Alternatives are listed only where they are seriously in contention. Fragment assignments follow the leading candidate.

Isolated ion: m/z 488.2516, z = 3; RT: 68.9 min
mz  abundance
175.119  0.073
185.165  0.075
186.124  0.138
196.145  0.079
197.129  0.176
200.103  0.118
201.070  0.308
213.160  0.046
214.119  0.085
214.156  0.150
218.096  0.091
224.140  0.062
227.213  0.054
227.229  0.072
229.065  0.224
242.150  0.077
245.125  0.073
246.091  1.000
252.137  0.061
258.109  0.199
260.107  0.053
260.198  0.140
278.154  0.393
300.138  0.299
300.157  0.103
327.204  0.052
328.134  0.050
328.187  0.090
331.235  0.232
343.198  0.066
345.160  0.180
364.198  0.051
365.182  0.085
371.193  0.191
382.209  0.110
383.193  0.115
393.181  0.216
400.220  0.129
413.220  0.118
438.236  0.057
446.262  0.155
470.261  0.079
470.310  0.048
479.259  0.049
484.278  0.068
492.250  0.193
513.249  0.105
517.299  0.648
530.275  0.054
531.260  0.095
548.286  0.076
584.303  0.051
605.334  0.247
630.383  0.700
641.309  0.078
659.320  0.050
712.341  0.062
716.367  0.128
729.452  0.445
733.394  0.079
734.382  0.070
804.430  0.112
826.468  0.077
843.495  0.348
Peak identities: 278.154 = y2, 393.181 = y3, 492.250 = y4, 605.334 = y5, 733.394 = y6, 804.430 = y7, 242.150 = b2, 400.220 = b4, 531.260 = b5, 659.320 = b6, 716.367 = y6-NH3, 224.140 = b2-H2O, 382.209 = b4-H2O, 383.193 = b4-NH3, 513.249 = b5-H2O, 641.309 = b6-H2O, 712.341 = b7-H2O, 214.156 = a2, 328.187 = int. LVD
Best candidate: QIGTMQAQLVDMK (0.99)
Mods: none; Chemical formula: C61H107N17O20S2; Monoisotopic mass: 1461.7320 Da; Precursor error: +0.7 ppm; Intensity explained: 25%; Backbone bonds with an ion: 9 of 12; Source protein: Myosin-9 isoform X1 (myh9b, A0AC58J082); Residues: 1361-1373; Taxon: Danio rerio; Order taken from the database: Q1-I2, G3-T4, M12-K13
Apparently also in the isolation window: MNVLADALK/2 at m/z 487.77, with 246.091 = b2, 260.198 = y2, 331.235 = y3, 345.160 = b3, 446.262 = y4, 517.299 = y5, 630.383 = y6, 729.452 = y7, 843.495 = y8

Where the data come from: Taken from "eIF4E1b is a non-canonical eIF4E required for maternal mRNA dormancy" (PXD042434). The sample is from Danio rerio. Protease for the digest: trypsin. The fragments were produced by HCD.